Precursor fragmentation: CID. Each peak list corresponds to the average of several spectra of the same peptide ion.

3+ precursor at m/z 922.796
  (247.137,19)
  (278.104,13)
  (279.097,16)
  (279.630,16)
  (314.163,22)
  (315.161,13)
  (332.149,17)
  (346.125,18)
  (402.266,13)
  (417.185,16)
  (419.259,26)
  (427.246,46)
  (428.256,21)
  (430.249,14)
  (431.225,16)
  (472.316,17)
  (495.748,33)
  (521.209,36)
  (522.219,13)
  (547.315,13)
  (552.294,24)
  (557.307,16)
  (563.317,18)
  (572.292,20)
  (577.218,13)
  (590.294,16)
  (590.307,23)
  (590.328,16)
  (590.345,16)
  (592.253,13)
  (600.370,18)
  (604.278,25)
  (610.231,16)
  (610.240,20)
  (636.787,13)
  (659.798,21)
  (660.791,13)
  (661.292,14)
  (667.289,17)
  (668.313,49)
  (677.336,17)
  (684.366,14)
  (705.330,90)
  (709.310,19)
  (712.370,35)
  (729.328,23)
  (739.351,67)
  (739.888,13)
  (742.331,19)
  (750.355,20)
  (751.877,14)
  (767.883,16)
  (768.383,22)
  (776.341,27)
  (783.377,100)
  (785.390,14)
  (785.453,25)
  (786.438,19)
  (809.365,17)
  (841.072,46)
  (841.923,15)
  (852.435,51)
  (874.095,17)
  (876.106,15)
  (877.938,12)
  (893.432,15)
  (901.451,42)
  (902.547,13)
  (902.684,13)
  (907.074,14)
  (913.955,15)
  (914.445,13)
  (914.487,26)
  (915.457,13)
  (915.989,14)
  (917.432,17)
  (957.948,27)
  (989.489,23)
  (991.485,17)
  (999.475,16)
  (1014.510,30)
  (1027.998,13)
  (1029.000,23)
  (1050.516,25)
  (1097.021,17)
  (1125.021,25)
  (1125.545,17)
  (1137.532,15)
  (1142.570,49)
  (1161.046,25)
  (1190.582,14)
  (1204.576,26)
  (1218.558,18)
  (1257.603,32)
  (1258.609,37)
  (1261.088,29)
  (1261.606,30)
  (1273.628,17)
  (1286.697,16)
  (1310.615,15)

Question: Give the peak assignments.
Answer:
b2 247.137
b6-H2O 557.307
y6 668.313
a7 684.366
b7 712.370
y7 739.351
b14 2+ 776.341
y8 852.435
p-CH4SO 3+ 901.451
b17 2+ 957.948
y9 989.489
y17 2+ 999.475
b18 2+ 1014.510
y18 2+ 1027.998
y20 2+ 1125.021
b11-CH4SO 1125.545
b23 2+ 1261.088
b23 2+ 13C 1261.606
y12 1286.697
b24 2+ 1310.615

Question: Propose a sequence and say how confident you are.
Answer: FVLSAGHGC[Carbamidomethyl]M[Oxidation]LQYALLHLAGYDSVK
Assignment confidence: 0.99

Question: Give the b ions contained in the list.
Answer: b2, b7, b14, b17, b18, b23 and b24.

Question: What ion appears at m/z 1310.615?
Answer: The peak at m/z 1310.615 is assigned to b24 2+, which represents the first 24 residues (FVLSAGHGCMLQYALLHLAGYDSV), charge 2+.

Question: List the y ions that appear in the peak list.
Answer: y6, y7, y8, y9, y12, y17, y18 and y20.